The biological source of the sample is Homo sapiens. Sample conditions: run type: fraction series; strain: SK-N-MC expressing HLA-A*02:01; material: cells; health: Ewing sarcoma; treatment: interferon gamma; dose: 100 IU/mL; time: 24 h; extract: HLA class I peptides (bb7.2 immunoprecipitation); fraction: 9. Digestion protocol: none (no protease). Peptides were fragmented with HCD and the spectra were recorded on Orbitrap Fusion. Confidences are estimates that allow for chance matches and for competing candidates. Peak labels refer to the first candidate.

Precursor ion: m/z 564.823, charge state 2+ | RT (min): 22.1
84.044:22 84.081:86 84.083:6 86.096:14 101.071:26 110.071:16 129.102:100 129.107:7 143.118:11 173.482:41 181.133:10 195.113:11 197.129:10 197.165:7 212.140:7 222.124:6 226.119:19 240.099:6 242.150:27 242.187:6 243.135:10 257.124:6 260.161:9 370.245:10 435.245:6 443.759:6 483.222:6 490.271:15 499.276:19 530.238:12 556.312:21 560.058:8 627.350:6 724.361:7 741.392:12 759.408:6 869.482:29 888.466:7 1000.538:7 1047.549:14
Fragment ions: 260.161 y2; 759.408 y6; 1000.538 y8; 242.187 b2; 370.245 b3; 627.350 b5; 741.392 b6; 869.482 b7; 435.245 b7^2; 499.276 b8^2; 242.150 y2-H2O; 243.135 y2-NH3; 724.361 b6-NH3; 490.271 b8-H2O^2; 556.312 precursor-NH3^2; 84.044 imm(E-H2O); 84.081 imm(K-NH3); 86.096 imm(L/I); 101.071 imm(Q)
Hits:
1. KLQQENKQL [99%]
Mods: none
Explained intensity: 52%
Bonds covered: 7 of 8
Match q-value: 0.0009
Protein match: Sodium channel and clathrin linker 1 (SCLT1, Q96NL6)
Location: 515-523
Species: Homo sapiens
Neutral mass: 1127.631 Da